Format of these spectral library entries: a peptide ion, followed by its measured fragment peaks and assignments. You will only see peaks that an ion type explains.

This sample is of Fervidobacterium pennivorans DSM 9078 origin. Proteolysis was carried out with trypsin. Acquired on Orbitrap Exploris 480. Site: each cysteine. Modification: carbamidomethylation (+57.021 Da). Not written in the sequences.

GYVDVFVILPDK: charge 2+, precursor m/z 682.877
<peaks>
120.081: 100 = imm(F)
129.102: 64 = y1-H2O
130.086: 17 = y1-NH3
136.075: 80 = imm(Y)
147.112: 36 = y1
193.097: 73 = a2
221.092: 48 = b2
326.172: 17 = int(LPD)
359.193: 86 = y3
435.187: 11 = b4
461.240: 23 = int(VDVF)
472.277: 28 = y4
831.504: 23 = y7
930.564: 10 = y8
1006.552: 21 = b9
1045.589: 20 = y9
1200.640: 10 = b11-H2O
</peaks>
Estimated probability: 0.99

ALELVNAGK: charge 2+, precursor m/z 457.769
<peaks>
129.102: 84 = y1-H2O
130.086: 14 = y1-NH3
147.112: 29 = y1
157.133: 100 = a2
185.128: 46 = b2
187.109: 9 = y2-NH3
204.134: 16 = y2
275.171: 18 = y3
389.212: 28 = y4
488.282: 23 = y5
601.364: 29 = y6
730.405: 49 = y7
</peaks>
Estimated probability: 0.99

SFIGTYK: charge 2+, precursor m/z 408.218
<peaks>
120.081: 28 = imm(F)
129.102: 29 = y1-H2O
130.086: 6 = y1-NH3
136.076: 37 = imm(Y)
147.113: 18 = y1
171.114: 2 = int(IG)
207.113: 100 = a2
233.164: 6 = int(FI-CO)
235.107: 16 = b2
254.149: 4 = int(IGT-H2O)
261.159: 1 = int(FI)
272.159: 5 = int(IGT)
292.165: 3 = y2-H2O
310.176: 17 = y2
393.211: 2 = y3-H2O
411.222: 5 = y3
468.245: 24 = y4
563.318: 4 = y5-H2O
581.328: 33 = y5
728.393: 3 = y6
</peaks>
Estimated probability: 0.99

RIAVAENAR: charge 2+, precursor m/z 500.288
<peaks>
157.109: 20 = y1-H2O
158.092: 15 = y1-NH3
175.119: 46 = y1
186.087: 3 = int(NA)
229.130: 7 = y2-NH3
246.155: 5 = y2
253.165: 5 = b2-NH3
270.192: 4 = b2
341.229: 3 = b3
343.172: 8 = y3-NH3
356.690: 10 = y7-H2O++
360.198: 16 = y3
365.697: 13 = y7++
412.303: 3 = a4
423.270: 4 = b4-NH3
440.300: 12 = b4
491.286: 6 = precursor-H2O++
491.775: 100 = precursor-NH3++
511.333: 12 = b5
560.279: 10 = y5
612.380: 6 = a6
623.351: 4 = b6-NH3
640.377: 25 = b6
659.344: 10 = y6
730.384: 33 = y7
737.397: 5 = b7-NH3
754.417: 19 = b7
797.464: 18 = a8
825.458: 13 = b8
843.469: 40 = y8
</peaks>
Estimated probability: 0.99